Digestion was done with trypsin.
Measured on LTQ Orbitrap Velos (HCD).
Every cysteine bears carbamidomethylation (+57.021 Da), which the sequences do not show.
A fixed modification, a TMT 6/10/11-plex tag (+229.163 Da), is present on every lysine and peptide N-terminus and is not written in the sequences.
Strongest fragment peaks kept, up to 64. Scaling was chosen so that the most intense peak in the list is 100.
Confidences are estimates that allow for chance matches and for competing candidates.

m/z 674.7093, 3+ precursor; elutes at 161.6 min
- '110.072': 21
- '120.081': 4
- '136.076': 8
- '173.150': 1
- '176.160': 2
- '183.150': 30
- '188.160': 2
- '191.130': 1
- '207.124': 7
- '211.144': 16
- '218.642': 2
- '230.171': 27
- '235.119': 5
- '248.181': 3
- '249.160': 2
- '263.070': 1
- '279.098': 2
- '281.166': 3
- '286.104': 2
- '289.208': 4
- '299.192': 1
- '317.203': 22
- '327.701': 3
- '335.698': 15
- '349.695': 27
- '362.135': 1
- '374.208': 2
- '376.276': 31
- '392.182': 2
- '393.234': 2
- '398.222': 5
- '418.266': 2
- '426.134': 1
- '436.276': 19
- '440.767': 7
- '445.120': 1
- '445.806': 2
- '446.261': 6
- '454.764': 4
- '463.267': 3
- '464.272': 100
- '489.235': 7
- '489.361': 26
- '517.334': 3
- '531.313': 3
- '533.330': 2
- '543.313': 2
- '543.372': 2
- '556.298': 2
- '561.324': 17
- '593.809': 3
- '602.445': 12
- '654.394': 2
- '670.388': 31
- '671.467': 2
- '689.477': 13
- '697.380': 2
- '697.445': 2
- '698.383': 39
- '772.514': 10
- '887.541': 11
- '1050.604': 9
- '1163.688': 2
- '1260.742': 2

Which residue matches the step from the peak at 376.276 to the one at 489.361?
Subtraction gives 113.085, which matches the residue mass of leucine or isoleucine (L/I) (113.084).

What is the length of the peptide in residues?
Residues: 13.

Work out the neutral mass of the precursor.
The value is 2021.106 Da, the product of (m/z − 1.00728) and 3.

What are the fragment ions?
  376.276 y1
  489.361 y2
  602.445 y3
  689.477 y4
  317.203 b1
  464.272 b2
  561.324 b3
  698.383 b4
  349.695 b4(2+)
  398.222 b5(2+)
  454.764 b6(2+)
  593.809 b8(2+)
  671.467 y4-18
  772.514 y5-64
  887.541 y6-64
  1050.604 y7-64
  1163.688 y8-64
  1260.742 y9-64
  446.261 b2-18
  543.313 b3-18
  289.208 a1
  436.276 a2
  533.330 a3
  670.388 a4
  183.150 int PL-28
  207.124 int PH-28
  211.144 int PL
  235.119 int PH
  263.070 int DM[Oxidation]
  279.098 int YD
  374.208 int PLY
  392.182 int LYD
  426.134 int YDM[Oxidation]
  489.235 int PLYD
  110.072 imm(H)
  120.081 imm(F)
  136.076 imm(Y)
  230.171 intact tag

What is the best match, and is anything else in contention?
SFPHPLYDM[Oxidation]SLLK
Estimated confidence: 99%

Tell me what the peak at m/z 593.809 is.
Peak at m/z 593.809, assigned b8(2+): the first 8 residues (SFPHPLYD), charge 2+.

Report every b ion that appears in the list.
b1, b2, b3, b4, b5, b6 and b8.

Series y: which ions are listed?
y1, y2, y3 and y4.

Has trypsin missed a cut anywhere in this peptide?
There are none.